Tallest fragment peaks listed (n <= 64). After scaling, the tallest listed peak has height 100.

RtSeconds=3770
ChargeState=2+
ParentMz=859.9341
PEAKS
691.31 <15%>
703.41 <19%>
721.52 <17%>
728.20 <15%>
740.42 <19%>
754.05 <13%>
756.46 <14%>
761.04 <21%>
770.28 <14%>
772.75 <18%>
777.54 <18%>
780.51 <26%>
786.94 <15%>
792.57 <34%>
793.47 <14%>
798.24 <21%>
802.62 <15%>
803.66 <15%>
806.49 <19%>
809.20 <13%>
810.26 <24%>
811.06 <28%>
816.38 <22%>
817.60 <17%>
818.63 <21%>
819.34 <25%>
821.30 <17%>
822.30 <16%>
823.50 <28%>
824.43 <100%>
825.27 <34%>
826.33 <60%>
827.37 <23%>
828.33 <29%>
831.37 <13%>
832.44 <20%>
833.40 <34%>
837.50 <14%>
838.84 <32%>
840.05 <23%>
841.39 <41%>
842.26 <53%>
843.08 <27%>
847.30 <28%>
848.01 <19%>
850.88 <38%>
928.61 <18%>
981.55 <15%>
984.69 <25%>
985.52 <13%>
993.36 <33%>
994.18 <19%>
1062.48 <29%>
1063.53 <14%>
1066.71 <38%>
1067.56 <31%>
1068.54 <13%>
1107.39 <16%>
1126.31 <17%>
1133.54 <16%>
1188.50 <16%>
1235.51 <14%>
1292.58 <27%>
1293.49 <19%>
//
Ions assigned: 691.31: y6 | 792.57: y7 +T | 1107.39: y10 +DEA | 1235.51: y11 +Q | 1292.58: y12 +G | 761.04: y14^2+ +DI | 850.88: precursor-H2O^2+ | 793.47: y7 isotope | 1293.49: y12 isotope
Suggested sequence: VVDIGQDEATAC[+57.0215]SLLK
Assignment confidence: 90%
PTMs: carbamidomethylation on C12; Error: -1.2 ppm; Matched intensity: 13%; Bonds covered: 6 of 15; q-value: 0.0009; Precursor neutral mass: 1717.854 Da; Residues whose order the peaks leave open: D3-I4, D7-A9, A11-K16

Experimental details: enzyme=trypsin. The technique used to fragment the peptides was CID. The fragment scans are low resolution (about ±0.5 m/z).